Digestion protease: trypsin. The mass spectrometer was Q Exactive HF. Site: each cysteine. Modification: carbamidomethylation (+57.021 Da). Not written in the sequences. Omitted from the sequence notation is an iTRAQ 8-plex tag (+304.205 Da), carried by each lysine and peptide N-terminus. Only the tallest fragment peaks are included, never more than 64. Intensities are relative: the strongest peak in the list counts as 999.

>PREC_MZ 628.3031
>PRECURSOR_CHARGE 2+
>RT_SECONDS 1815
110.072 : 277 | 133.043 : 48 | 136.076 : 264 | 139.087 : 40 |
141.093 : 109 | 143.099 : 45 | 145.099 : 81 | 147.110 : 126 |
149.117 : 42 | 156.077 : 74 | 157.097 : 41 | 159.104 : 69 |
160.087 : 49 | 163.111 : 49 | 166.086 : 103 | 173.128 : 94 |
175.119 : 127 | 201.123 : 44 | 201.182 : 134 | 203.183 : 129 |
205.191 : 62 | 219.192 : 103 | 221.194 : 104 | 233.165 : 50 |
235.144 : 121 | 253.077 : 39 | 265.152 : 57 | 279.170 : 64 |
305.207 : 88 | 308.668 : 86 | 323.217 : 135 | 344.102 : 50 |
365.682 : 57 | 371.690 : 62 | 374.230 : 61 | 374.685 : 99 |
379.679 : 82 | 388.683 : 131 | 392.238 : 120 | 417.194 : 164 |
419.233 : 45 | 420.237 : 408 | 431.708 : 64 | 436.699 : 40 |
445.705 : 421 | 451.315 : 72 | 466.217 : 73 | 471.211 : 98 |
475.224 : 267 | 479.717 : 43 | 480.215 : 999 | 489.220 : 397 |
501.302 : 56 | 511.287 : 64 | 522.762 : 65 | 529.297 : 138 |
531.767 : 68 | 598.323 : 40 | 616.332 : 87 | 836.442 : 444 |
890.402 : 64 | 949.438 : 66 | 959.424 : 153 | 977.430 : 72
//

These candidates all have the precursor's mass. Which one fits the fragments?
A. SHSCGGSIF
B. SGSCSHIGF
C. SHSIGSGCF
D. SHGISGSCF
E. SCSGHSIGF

The answer is A. Tally of matched b and y ions: 11 for A, 2 for B, 4 for C, 3 for D and 3 for E.

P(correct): 99%
Identified fragments: {"b7-H2O++": 480.215, "b6++": 445.705, "b7++": 489.220, "Imm-H": 110.072, "b5++": 417.194, "b7-H2O+": 959.424, "b2+": 529.297, "b4++": 388.683, "b1+": 392.238, "y1+": 166.086, "int SI-CO": 173.128, "cleaved tag": 305.207, "b3+": 616.332, "b4-H2O++": 379.679, "b7+": 977.430, "a7+": 949.438, "b6+": 890.402, "y2+": 279.170, "b2-H2O+": 511.287, "a2+": 501.302, "Imm-C(cam)": 133.043, "int SI": 201.123, "b6-H2O++": 436.699, "b3-H2O+": 598.323}